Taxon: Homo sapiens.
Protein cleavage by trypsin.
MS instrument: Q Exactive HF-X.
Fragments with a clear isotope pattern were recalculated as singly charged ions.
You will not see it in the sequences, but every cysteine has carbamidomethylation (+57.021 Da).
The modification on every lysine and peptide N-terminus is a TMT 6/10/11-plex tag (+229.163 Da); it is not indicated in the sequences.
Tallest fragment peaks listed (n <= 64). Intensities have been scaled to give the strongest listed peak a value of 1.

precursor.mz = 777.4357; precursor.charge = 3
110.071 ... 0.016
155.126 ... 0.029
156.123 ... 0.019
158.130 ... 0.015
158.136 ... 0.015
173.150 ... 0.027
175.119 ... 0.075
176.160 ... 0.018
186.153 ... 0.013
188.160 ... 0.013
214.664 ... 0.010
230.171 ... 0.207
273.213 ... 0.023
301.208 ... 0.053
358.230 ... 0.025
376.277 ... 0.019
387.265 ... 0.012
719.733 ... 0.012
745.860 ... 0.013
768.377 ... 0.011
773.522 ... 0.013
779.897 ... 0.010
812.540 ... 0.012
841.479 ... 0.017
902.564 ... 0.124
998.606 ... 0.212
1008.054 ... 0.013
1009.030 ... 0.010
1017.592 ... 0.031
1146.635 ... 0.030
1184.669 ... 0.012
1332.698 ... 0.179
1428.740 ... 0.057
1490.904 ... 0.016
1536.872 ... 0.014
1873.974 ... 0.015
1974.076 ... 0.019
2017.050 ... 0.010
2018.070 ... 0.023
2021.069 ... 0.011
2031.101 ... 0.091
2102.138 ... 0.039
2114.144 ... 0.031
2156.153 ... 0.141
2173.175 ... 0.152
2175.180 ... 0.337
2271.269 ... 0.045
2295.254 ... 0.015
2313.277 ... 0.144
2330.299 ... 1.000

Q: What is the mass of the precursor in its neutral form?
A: Mass (neutral) 2329.285 Da, computed as (m/z − 1.00728) × 3.

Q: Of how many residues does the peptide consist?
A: Residue count: 16.

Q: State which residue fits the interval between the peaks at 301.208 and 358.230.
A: Gap 57.022: glycine (G), residue mass 57.021.

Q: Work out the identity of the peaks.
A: y1 (175.119); y5 (773.522); y5^2 (387.265); y6 (902.564); y7 (1017.592); y8 (1146.635); y10 (1332.698); b1 (301.208); b2 (358.230); b4 (812.540); b6 (998.606); b8 (1184.669); b10 (1428.740); a1 (273.213); precursor (2330.299); intact tag (230.171)

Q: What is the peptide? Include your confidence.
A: AGPKADGEEDEVKAAR (confident)

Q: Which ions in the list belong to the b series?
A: b1, b2, b4, b6, b8 and b10.

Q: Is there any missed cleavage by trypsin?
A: It contains 2, located after K4 and K13.

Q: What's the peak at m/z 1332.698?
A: m/z 1332.698 is y10: the last 10 residues (GEEDEVKAAR), charge 1+.